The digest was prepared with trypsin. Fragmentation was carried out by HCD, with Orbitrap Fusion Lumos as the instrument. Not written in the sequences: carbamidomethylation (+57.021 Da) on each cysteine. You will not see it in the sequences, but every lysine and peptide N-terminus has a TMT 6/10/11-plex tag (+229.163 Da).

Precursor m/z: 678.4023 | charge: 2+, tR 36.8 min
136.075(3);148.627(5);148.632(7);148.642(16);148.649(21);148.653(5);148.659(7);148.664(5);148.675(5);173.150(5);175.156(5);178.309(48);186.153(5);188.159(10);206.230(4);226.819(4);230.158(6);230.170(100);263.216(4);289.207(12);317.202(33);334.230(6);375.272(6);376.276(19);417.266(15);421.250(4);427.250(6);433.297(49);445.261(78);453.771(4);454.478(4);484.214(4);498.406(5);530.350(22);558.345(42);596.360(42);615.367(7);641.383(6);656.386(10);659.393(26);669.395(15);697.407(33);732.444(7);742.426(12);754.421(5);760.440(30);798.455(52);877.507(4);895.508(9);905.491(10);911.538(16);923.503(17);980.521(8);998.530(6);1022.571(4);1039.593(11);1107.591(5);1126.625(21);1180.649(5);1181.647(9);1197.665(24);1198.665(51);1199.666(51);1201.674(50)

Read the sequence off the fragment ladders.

The neutral mass of the precursor (m/z 678.4023, 2+) is 1354.790 Da.

y ions: C-terminus first, starting mass water plus a proton (19.018):
y1 376.276: +357.258 = K(+229.16)
y2 433.297: +57.021 = G
y3 596.360: +163.063 = Y
y4 697.407: +101.047 = T
y5 798.455: +101.048 = T
y6 911.538: +113.083 = L/I
y7 1039.593: +128.055 = Q
Whole peptide (MH+) minus the last y ion: 316.20 = S with the terminal +229.16

b ions: N-terminus first, starting mass one proton (1.007):
b1 317.202: +316.195 = S with the terminal +229.16
b2 445.261: +128.059 = Q
b3 558.345: +113.084 = L/I
b4 659.393: +101.048 = T
b5 760.440: +101.047 = T
b6 923.503: +163.063 = Y
b7 980.521: +57.018 = G
From the last b ion to the whole peptide (MH+, less water): 357.27 = K(+229.16)

The peptide matched here is SQITTYGK; its mass is calculated as 1354.786 Da. The steps do not tell L from I, so the letters chosen there are not shown by the ladders.

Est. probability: 0.99
Identified fragments:
tag ion 230.170
b2 445.261
y5 798.455
y2 433.297
y3 596.360
b3 558.345
b1 317.202
y4 697.407
b5 760.440
b4 659.393
a3 530.350
y1 376.276
b6 923.503
y6 911.538
a2 417.266
prec-H2O²⁺ 669.395
b5-H2O 742.426
a1 289.207
y7 1039.593
b6-H2O 905.491
a6 895.508
b7 980.521
a5 732.444
b2-H2O 427.250
b4-H2O 641.383
y7-NH3 1022.571
imm(Y) 136.075